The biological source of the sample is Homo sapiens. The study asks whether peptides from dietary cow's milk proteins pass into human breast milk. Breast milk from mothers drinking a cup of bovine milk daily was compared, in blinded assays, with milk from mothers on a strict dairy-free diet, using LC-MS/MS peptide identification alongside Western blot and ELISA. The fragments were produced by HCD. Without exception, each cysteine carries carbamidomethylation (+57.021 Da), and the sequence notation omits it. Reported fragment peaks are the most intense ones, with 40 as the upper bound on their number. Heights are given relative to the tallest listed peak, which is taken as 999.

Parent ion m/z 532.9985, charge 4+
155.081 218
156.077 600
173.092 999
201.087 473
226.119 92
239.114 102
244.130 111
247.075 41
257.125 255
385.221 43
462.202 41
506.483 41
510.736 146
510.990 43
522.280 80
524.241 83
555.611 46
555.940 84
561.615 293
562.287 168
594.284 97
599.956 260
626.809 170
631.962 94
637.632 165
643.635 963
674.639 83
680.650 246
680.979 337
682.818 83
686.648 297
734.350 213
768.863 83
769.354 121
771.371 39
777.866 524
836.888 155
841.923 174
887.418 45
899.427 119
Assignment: AEMDKSSQETQRSEHKTH (0.99)
Precursor error: +2.1 ppm; Matched intensity: 75%; Bonds covered: 12 of 17; Protein: Perilipin-2 (PLIN2, Q99541); Protein's organism: Homo sapiens; Measured neutral mass: 2127.965 Da
Peak labels: [(156.077, "y1"), (257.125, "y2"), (385.221, "y3"), (522.280, "y4"), (562.287, "y9++"), (626.809, "y10++"), (734.350, "y12++"), (777.866, "y13++"), (841.923, "y14++"), (561.615, "y14+++"), (899.427, "y15++"), (599.956, "y15+++"), (643.635, "y16+++"), (686.648, "y17+++"), (201.087, "b2"), (239.114, "y2-H2O"), (768.863, "y13-H2O++"), (769.354, "y13-NH3++"), (173.092, "a2"), (244.130, "int DK"), (247.075, "int MD"), (462.202, "int MDKS")]